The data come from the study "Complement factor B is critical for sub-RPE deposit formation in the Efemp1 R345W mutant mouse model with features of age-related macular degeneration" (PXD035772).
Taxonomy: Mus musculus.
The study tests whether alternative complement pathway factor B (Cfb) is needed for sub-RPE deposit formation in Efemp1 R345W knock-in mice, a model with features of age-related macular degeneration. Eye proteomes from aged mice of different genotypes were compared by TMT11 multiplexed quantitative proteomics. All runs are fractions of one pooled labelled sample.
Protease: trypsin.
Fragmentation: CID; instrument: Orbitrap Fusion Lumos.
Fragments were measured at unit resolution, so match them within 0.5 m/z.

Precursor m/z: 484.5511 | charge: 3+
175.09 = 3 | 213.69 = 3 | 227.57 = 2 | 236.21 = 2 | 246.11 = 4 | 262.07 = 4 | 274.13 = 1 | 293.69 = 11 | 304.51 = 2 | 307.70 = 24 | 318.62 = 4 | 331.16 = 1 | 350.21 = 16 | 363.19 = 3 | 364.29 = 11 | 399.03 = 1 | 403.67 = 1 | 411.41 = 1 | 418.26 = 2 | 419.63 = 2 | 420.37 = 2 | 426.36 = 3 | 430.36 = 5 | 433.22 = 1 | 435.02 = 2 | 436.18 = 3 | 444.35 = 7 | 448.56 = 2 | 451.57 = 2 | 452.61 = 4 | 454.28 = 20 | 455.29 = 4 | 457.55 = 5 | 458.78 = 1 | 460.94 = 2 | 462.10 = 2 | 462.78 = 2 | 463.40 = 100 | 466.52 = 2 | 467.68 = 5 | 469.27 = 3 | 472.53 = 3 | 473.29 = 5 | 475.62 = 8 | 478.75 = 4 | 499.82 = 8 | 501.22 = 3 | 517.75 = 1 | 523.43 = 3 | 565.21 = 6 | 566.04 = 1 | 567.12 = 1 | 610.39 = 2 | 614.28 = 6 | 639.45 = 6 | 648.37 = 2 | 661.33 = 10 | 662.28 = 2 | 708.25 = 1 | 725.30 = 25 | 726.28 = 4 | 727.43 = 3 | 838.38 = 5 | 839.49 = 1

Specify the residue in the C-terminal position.
It is arginine (R).

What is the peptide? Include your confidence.
[TMT6plex]-SHC[Carbamidomethyl]IC[Carbamidomethyl]M[Oxidation]NER
Match probability: 99%

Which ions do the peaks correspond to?
m/z 175.09: y1
m/z 418.26: y3
m/z 565.21: y4
m/z 725.30: y5
m/z 363.19: y5^2
m/z 838.38: y6
m/z 499.82: y7^2
m/z 454.28: b2
m/z 614.28: b3
m/z 307.70: b3^2
m/z 364.29: b4^2
m/z 444.35: b5^2
m/z 639.45: b8^2
m/z 426.36: a2
m/z 455.29: b2 isotope
m/z 566.04: y4 isotope
m/z 726.28: y5 isotope
m/z 839.49: y6 isotope

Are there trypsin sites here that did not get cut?
None present.

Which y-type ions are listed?
y1, y3, y4, y5, y6 and y7.

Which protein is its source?
Alpha-2-macroglobulin-P (A2m, Q6GQT1), residues 845 to 853.

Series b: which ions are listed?
b2, b3, b4, b5 and b8.